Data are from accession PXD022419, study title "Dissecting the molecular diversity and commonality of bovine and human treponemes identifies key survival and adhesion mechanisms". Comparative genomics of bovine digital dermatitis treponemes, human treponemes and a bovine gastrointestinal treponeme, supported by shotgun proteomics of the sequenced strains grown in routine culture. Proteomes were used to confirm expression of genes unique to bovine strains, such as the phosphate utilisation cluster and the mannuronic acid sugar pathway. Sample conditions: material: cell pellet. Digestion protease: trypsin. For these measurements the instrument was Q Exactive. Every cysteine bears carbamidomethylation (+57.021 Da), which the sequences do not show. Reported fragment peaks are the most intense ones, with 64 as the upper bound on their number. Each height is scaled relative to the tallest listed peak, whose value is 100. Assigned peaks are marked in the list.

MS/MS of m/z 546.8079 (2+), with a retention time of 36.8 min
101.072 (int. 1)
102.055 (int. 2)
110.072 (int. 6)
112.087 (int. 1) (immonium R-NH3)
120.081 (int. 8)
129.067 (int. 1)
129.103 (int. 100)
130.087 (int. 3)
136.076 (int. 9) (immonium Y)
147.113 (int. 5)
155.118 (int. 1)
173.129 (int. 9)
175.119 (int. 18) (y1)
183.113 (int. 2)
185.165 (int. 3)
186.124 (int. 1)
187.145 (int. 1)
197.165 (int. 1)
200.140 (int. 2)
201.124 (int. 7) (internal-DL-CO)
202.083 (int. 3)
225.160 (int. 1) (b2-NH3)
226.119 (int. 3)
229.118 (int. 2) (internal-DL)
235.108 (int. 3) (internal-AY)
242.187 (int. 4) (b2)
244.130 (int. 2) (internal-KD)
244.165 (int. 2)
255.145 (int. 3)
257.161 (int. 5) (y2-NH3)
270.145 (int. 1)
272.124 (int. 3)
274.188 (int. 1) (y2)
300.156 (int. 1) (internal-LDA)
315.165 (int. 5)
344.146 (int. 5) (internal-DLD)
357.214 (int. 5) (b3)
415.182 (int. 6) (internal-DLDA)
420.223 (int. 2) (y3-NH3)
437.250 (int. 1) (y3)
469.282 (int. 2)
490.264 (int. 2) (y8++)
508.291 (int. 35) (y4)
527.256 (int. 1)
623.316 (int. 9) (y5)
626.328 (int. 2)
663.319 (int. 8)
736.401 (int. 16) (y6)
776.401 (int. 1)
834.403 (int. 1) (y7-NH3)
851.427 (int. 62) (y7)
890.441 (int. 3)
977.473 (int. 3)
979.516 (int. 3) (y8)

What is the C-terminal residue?
R, that is, arginine.

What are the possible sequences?
1. LKDLDAYVR | 99%